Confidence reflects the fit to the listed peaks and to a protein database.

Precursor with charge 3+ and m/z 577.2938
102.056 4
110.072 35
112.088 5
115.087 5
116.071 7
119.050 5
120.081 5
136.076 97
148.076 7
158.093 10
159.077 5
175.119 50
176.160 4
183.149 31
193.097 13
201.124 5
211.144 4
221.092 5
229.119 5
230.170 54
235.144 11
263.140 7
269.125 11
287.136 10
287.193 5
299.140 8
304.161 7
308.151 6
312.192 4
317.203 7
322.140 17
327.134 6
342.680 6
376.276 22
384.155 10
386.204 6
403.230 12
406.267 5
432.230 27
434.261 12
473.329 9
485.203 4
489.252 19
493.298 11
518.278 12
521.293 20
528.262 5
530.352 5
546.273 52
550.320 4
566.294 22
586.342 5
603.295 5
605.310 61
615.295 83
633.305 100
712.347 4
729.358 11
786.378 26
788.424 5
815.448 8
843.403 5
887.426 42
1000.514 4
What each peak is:
mz,ion
102.056,immonium E
112.088,immonium R-NH3
136.076,immonium Y
158.093,y1-NH3
159.077,int TG
175.119,y1
183.149,int PI-CO
193.097,int GY-CO
201.124,int VE-CO
211.144,int PI
221.092,int GY
229.119,int VE
230.170,cleaved tag
235.144,int YV-CO
263.140,int YV
287.136,y2-NH3
299.140,int YY-CO
304.161,y2
312.192,int PIT
317.203,b1
322.140,int TGY
327.134,int YY
384.155,int GYY
386.204,y3-NH3
403.230,y3
432.230,b2
485.203,int TGYY
489.252,b3
518.278,a4
528.262,b4-H2O
546.273,b4
566.294,y4
605.310,a5
615.295,b5-H2O
633.305,b5
712.347,b6-H2O
729.358,y5
786.378,y6
887.426,y7
1000.514,y8
Possible identities:
#1 [TMT6plex]-SDGGSPITGYYVER (99%)
PTMs: a TMT 6/10/11-plex tag on the N-terminus; Precursor mass error: +4.3 ppm; Bond coverage: 13 of 13; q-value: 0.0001; Source protein: Titin (Ttn, A2ASS6); Neutral mass: 1728.860 Da; Residues the ladder does not order: none

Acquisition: Sample organism: Mus musculus. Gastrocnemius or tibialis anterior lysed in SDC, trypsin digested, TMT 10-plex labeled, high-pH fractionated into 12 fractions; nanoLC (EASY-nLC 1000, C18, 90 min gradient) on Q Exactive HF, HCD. The sample: material: skeletal muscle. Digest: trypsin. The mass spectrometer used for acquisition was Q Exactive HF.